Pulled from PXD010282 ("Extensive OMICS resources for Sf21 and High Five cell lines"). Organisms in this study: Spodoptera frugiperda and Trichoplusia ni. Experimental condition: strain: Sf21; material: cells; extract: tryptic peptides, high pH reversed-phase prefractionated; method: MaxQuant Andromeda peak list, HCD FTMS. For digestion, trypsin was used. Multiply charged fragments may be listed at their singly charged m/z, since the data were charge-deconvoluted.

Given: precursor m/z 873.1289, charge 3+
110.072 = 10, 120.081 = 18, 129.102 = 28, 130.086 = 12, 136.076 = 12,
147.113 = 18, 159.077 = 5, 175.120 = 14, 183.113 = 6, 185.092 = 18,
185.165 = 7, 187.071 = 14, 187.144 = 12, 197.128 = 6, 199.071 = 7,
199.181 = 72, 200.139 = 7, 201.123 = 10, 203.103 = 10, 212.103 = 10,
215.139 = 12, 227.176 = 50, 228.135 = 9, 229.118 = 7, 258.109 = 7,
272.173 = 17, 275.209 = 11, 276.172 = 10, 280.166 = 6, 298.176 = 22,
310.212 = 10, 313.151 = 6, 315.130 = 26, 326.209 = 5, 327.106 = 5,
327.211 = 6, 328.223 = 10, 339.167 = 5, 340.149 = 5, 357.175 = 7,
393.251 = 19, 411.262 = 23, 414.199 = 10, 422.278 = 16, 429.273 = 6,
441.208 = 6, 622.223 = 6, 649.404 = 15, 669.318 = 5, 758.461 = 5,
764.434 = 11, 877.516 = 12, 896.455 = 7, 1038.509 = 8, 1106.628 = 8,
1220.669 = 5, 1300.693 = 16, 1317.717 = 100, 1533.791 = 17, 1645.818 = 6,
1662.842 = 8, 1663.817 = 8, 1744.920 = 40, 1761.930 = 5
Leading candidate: LLTTIGEQVESEPNTQLDNIFKK
Estimated confidence: 99%
Molecular formula: C115H189N29O40 | Theoretical neutral mass: 2616.3647 Da | Mass error: +0.1 ppm | Precursor neutral mass: 2616.365 Da
Peak identities: 1317.72 -> y11, 199.18 -> a2, 227.18 -> b2, 129.10 -> y1-H2O, 315.13 -> GEQ internal, 411.26 -> b4-H2O, 185.09 -> TT-H2O internal, 147.11 -> y1, 120.08 -> immonium F, 1533.79 -> y13, 1300.69 -> y11-NH3, 422.28 -> y3, 649.40 -> y5, 187.07 -> GE internal, 130.09 -> y1-NH3, 215.14 -> LT internal, 187.14 -> LT-CO internal, 877.52 -> y7, 764.43 -> y6, 275.21 -> y2, 276.17 -> FK internal, 212.10 -> PN internal, 310.21 -> b3-H2O, 203.10 -> TT internal, 414.20 -> GEQV internal, 328.22 -> b3, 201.12 -> VE-CO internal, 228.14 -> QV internal, 1038.51 -> y18++, 1106.63 -> y9, 1662.84 -> y14, 258.11 -> EQ internal, 229.12 -> VE internal, 357.18 -> EQV internal, 200.14 -> QV-CO internal, 441.21 -> PNTQ internal, 1645.82 -> y14-NH3, 197.13 -> LT-H2O internal, 429.27 -> b4, 313.15 -> PNT internal, 669.32 -> PNTQLD internal, 1761.93 -> y15, 159.08 -> GE-CO internal, 339.17 -> EQV-H2O internal, 1220.67 -> y10